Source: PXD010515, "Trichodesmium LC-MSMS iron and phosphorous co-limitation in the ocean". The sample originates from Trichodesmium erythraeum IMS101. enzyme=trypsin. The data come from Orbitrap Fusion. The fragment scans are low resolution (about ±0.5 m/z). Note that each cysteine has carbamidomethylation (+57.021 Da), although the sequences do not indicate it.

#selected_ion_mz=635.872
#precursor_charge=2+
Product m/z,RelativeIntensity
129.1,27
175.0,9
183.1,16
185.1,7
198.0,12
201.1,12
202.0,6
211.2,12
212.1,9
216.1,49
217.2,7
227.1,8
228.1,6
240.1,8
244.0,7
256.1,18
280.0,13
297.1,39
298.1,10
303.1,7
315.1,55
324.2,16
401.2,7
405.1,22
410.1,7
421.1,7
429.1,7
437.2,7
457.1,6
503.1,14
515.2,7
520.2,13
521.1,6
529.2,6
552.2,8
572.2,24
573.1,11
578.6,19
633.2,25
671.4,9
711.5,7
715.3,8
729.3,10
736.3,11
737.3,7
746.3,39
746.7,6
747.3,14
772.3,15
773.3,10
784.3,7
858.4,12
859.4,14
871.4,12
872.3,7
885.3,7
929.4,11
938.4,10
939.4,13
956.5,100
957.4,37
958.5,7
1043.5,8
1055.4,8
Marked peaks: 405.1 is y4 | 520.2 is y5 +D | 633.2 is y6 +L | 746.3 is y7 +L | 859.4 is y8 +I | 956.5 is y9 +P | 1055.4 is y10 +V | 216.1 is b2 +SK | 315.1 is b3 +V | 129.1 is y1-H2O | 503.1 is y5-NH3 | 729.3 is y7-NH3 | 938.4 is y9-H2O | 198.0 is b2-H2O | 297.1 is b3-H2O | 521.1 is y5 13C | 957.4 is y9 13C
Best candidate: SKVPILLDSNGK
Confidence: 99%
Other possibilities: none close
Monoisotopic mass: 1269.7293 Da | Explained intensity: 51% | Bonds covered: 7 of 11 | Source protein: Transketolase-like (Tery_0721, Q118C1) | Observed mass: 1269.729 Da | Stretches of unproven order: S1-K2, S9-K12